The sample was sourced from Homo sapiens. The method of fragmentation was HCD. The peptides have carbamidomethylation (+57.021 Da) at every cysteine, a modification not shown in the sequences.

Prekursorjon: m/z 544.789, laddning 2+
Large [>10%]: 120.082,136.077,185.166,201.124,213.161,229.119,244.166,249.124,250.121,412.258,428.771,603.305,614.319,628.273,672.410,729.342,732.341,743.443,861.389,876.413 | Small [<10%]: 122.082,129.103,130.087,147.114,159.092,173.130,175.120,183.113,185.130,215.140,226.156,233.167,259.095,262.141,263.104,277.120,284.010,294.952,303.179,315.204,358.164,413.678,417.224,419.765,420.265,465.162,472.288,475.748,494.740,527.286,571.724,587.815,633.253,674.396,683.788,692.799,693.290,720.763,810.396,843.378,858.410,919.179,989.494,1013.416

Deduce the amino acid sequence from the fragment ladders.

For precursor m/z 544.789 and charge 2+: neutral mass 1087.563 Da.

y series read C-terminus first; origin at water plus a proton (19.018):
y1 147.114: +128.096 = K
y2 244.166: +97.052 = P
y3 315.204: +71.038 = A
y4 412.258: +97.054 = P
y5 527.286: +115.028 = D
y6 614.319: +87.033 = S
y7 729.342: +115.023 = D
y8 876.413: +147.071 = F
y9 989.494: +113.081 = L/I
Interval from the last y ion to the full peptide (MH+): 99.08 = V

matched_peptide = VIFDSDPAPK; calculated_mass = 1087.555 Da. Caveat: nothing in these steps tells L from I.

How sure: high, 99%
Identified fragments: y1 at 147.11 | y2 at 244.17 | y3 at 315.20 | y4 at 412.26 | y5 at 527.29 | y6 at 614.32 | y7 at 729.34 | y8 at 876.41 | y9 at 989.49 | b2 at 213.16 | y1-H2O at 129.10 | y1-NH3 at 130.09 | y2-H2O at 226.16 | y8-H2O at 858.41 | a2 at 185.17 | internal-FD at 263.10 | internal-FDSD at 465.16 | F immonium at 120.08